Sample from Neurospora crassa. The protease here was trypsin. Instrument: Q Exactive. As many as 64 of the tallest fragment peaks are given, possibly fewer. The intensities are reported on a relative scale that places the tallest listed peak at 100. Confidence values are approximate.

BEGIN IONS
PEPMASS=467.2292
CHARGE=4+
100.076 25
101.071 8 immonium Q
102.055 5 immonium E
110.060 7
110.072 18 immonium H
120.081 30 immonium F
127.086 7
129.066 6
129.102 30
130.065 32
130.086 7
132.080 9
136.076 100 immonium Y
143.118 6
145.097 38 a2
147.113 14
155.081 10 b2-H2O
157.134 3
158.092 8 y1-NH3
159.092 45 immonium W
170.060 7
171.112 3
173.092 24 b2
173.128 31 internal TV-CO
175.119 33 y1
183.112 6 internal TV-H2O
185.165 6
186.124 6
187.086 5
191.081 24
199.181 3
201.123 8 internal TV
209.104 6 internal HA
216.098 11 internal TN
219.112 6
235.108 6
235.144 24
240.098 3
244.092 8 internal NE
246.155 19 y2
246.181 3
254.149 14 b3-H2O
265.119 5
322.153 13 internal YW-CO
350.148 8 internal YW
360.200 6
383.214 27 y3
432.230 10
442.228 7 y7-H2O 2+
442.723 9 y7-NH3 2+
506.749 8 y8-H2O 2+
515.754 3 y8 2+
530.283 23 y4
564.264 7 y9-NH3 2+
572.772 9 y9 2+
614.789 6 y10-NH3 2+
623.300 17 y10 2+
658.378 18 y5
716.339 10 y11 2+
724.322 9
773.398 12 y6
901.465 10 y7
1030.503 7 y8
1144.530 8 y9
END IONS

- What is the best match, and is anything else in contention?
  1. ATVYWTNEQDKFHAR	99%